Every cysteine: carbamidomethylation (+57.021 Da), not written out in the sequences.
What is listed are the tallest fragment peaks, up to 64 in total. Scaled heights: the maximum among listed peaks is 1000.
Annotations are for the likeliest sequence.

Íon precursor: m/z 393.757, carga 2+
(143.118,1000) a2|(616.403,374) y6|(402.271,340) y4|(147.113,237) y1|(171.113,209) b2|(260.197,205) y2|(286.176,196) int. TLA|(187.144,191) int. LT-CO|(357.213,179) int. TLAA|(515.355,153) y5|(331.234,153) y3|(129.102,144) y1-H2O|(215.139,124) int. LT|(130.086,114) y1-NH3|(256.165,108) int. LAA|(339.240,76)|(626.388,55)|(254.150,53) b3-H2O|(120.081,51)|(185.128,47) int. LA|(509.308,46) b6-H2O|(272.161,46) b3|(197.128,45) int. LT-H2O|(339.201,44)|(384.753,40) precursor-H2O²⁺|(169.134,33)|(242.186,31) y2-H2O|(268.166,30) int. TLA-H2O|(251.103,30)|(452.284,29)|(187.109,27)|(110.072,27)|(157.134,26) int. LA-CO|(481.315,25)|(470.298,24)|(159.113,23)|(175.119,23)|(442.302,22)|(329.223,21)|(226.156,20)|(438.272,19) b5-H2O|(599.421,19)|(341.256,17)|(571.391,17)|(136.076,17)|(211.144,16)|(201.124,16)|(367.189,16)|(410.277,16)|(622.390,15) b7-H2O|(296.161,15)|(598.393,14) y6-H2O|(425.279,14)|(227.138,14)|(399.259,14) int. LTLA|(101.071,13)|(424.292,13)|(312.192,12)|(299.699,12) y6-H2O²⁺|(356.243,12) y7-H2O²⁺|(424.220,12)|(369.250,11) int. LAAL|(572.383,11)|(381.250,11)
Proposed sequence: GLTLAALK
How sure: near certain
Molecular formula: C36H67N9O10; Source protein: Testis-specific H1 histone (H1-7, Q75WM6); Species: Homo sapiens; Measured neutral mass: 785.499 Da; Order taken from the database: G1-L2

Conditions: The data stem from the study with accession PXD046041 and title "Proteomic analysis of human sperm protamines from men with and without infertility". Material from Homo sapiens was analysed. Experimental condition: material: sperm; extract: acid-extracted protamines, gel bands of protamine 1 and 2. Enzyme: trypsin. The mass spectrometer was Orbitrap Fusion Lumos.